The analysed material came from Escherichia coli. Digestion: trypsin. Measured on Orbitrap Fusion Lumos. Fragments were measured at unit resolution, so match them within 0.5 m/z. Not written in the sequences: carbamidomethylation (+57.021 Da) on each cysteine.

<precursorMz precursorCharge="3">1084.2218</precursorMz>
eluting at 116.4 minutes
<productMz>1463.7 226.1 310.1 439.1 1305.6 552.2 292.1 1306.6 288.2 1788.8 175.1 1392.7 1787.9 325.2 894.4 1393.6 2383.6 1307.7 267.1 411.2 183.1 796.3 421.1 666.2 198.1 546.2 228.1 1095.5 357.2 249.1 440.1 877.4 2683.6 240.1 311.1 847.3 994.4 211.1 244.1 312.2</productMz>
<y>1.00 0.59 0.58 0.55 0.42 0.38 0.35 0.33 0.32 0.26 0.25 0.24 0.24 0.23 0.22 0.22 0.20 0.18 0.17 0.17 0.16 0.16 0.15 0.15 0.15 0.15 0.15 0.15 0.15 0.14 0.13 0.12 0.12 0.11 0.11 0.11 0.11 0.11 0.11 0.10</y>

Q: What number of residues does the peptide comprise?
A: 29 residues long.

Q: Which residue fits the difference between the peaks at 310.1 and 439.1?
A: The spacing of 129.0 matches glutamate (E), whose residue mass is 129.0.

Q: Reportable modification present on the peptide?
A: None.

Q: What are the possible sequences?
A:
1. GDHELNEVKAEKLPQVASPLTFATEEEIR (almost certain)

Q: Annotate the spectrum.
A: 175.1 = y_1, 211.1 = b_4-H2O²⁺, 288.2 = y_2, 292.1 = b_3-H2O, 310.1 = b_3, 411.2 = a_4, 421.1 = b_4-H2O, 439.1 = b_4, 440.1 = b_4 iso1, 546.2 = y_4, 552.2 = b_5, 666.2 = b_6, 847.3 = y_7, 877.4 = b_8-NH3, 994.4 = y_8, 1095.5 = y_9, 1305.6 = y_11, 1306.6 = y_11 iso1, 1392.7 = y_12, 1393.6 = y_12 iso1, 1463.7 = y_13 or b_13, 1787.9 = y_16 or b_16